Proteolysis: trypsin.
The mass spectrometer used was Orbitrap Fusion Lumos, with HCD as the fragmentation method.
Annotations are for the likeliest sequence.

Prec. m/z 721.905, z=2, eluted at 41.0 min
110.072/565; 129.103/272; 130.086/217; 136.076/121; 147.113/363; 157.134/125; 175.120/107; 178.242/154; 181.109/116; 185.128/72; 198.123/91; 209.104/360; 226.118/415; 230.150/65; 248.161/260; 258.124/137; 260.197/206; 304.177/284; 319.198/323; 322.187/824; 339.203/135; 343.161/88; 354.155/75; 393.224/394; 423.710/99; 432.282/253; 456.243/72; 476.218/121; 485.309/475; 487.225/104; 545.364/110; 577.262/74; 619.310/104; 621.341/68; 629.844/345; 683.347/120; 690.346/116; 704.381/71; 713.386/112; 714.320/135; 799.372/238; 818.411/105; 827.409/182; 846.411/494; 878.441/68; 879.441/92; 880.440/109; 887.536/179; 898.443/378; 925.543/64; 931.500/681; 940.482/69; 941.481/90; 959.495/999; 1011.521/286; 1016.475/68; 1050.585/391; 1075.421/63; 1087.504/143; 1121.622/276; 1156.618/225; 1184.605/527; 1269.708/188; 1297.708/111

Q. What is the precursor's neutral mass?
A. With 1.00728 as the proton mass, (m/z − 1.00728) × 2 = 1441.795 Da.

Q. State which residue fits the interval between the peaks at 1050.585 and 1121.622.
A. The interval measures 71.037 and matches alanine (A), residue mass 71.037.

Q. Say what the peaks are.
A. 147.11 [y1 +K], 248.16 [y2 +T], 319.20 [y3 +A], 432.28 [y4 +I], 545.36 [y5 +I], 1050.59 [y10], 1121.62 [y11 +A], 629.84 [y12^2 +H], 185.13 [b2 +AI], 322.19 [b3 +H], 393.22 [b4 +A], 799.37 [b8], 898.44 [b9 +V], 1011.52 [b10 +I], 129.10 [y1-H2O], 130.09 [y1-NH3], 230.15 [y2-H2O], 304.18 [b3-H2O], 880.44 [b9-H2O], 157.13 [a2], 713.39 [p-NH3^2], 181.11 [internal HA-CO], 209.10 [internal HA], 343.16 [internal GGEV], 110.07 [Imm-H], 136.08 [Imm-Y]

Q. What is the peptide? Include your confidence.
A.
1. AIHAYGGEVIIATK, probability 0.99